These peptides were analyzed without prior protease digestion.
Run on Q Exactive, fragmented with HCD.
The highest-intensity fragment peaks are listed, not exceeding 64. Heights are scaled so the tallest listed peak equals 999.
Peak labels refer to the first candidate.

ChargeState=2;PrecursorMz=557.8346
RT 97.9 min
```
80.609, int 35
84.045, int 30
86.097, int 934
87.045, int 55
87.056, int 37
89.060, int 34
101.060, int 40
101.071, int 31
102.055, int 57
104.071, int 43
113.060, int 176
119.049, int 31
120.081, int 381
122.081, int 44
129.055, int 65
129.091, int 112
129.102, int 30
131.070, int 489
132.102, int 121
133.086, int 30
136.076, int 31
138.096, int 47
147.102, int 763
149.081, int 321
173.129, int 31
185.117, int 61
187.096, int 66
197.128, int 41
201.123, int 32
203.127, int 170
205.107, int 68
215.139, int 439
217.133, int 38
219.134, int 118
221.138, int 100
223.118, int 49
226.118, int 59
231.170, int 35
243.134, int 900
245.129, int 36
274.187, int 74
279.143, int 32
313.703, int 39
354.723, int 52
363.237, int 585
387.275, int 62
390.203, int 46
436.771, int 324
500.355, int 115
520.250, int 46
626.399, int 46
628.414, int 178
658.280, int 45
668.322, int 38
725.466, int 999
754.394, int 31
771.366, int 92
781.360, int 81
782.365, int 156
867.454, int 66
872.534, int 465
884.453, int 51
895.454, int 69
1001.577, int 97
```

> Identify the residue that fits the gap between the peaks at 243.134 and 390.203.
The step is 147.069; phenylalanine (F) has residue mass 147.068 and matches it.

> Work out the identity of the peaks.
immonium E-H2O 84.045 | immonium L/I 86.097 | immonium Q 101.071 | immonium E 102.055 | immonium F 120.081 | a2 215.139 | internal-FP-CO 217.133 | internal-PQ 226.118 | b2 243.134 | internal-FP 245.129 | y2 274.187 | y6-NH3++ 354.723 | y6++ 363.237 | y3 387.275 | b3 390.203 | y7++ 436.771 | y4 500.355 | y5 628.414 | y6 725.466 | y7 872.534 | y8 1001.577

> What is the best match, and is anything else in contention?
LEFPQLIRV
Probability correct: 99%

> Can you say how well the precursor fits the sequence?
The calculated m/z comes out at 557.8346, for an error of 0.0 ppm.

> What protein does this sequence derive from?
Nuclear receptor 2C2-associated protein (NR2C2AP, Q86WQ0), residues 51 to 59.

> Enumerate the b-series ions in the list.
b2 and b3.

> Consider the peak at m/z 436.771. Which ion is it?
The signal at m/z 436.771 corresponds to y7++, namely the last 7 residues (FPQLIRV), charge 2+.